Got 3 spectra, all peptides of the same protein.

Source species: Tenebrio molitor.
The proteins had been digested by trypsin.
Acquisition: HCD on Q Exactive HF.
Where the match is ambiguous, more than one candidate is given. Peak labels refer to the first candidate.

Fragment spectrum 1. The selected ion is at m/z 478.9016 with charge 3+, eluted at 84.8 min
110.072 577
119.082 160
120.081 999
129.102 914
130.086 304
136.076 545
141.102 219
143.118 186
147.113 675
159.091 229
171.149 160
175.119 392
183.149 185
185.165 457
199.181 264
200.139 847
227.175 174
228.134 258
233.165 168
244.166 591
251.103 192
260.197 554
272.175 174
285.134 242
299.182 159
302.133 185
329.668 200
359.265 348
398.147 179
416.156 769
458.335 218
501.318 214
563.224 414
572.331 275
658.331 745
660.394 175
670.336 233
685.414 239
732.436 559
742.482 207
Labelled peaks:
- y1 +K, 147.113
- y2 +L, 260.197
- y3 +V, 359.265
- y4 +V, 458.335
- y6 +SD, 660.394
- b3 +DYH, 416.156
- b4 +F, 563.224
- y1-H2O, 129.102
- y1-NH3, 130.086
- b3-H2O, 398.147
- a2, 251.103
- HF internal, 285.134
- SDV internal, 302.133
- Imm-H, 110.072
- Imm-F, 120.081
- Imm-Y, 136.076
Suggested sequence: DYHFPDSDVVLK
Estimated probability: 99%
Competing matches: none

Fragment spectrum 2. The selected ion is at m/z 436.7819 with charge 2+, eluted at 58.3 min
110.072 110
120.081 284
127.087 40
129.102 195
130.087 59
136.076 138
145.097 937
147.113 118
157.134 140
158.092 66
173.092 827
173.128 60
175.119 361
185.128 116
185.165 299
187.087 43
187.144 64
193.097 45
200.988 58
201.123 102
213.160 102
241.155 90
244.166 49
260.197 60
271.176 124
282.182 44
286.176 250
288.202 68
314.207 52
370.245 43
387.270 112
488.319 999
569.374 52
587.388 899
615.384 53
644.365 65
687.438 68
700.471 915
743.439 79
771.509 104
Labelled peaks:
- y1 +R, 175.119
- y2 +L, 288.202
- y3 +V, 387.270
- y4 +T, 488.319
- y5 +V, 587.388
- y6 +L, 700.471
- y7 +A, 771.509
- b2 +TA, 173.092
- b3 +L, 286.176
- y1-NH3, 158.092
- y2-NH3, 271.176
- y3-NH3, 370.245
- y5-H2O, 569.374
- a2, 145.097
- AL-CO internal, 157.134
- VT-CO internal, 173.128
- AL internal, 185.128
- LV-CO internal, 185.165
- VT internal, 201.123
- LV internal, 213.160
- LVT internal, 314.207
Suggested sequence: TALVTVLR
Estimated probability: 99%
Competing matches: none

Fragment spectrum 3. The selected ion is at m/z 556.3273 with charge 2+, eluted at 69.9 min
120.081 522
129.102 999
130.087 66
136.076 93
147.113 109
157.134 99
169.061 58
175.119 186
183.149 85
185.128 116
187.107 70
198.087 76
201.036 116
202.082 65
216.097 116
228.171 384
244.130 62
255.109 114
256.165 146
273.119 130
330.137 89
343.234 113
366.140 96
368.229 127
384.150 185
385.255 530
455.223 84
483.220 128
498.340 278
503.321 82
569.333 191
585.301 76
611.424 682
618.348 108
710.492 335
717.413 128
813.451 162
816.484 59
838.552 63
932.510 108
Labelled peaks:
- y1 +R, 175.119
- y3 +PI, 385.255
- y4 +I, 498.340
- y5 +L, 611.424
- y6 +V, 710.492
- y7 +Q, 838.552
- y3-NH3, 368.229
- b2-H2O, 169.061
- b4-H2O, 384.150
- b5-H2O, 483.220
- GSQ-H2O internal, 255.109
- GSQ internal, 273.119
Suggested sequence: EGSQVLIPIR
Estimated probability: 99%
Competing matches: none

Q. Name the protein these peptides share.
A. Cytochrome P450 monooxygenase (GEV33_009475, A0A8J6HEQ1).

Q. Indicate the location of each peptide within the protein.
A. DYHFPDSDVVLK (378-389), EGSQVLIPIR (390-399), TALVTVLR (454-461).

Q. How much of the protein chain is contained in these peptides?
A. 30 of its 1009 residues (3%).